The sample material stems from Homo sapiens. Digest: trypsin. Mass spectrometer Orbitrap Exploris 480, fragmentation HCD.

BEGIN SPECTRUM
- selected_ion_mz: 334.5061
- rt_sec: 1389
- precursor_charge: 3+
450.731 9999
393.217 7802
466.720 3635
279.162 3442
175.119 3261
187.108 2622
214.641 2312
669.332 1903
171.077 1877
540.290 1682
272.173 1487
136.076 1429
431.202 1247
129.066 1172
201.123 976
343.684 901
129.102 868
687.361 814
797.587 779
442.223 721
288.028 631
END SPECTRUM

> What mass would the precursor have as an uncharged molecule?
1000.496 Da [(m/z − 1.00728) × 3].

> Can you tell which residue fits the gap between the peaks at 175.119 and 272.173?
A residue mass of 97.053, that of proline (P), matches the observed gap of 97.054.

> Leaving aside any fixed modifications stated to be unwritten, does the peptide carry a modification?
No, none to report.

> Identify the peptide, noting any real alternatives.
TDVEERPR - confident, 99%

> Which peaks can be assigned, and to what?
  175.119 y1
  214.641 y3 2+
  272.173 y2
  279.162 y4 2+
  343.684 y5 2+
  393.217 y6 2+
  442.223 y7-NH3 2+
  450.731 y7 2+
  540.290 y4-NH3
  669.332 y5-NH3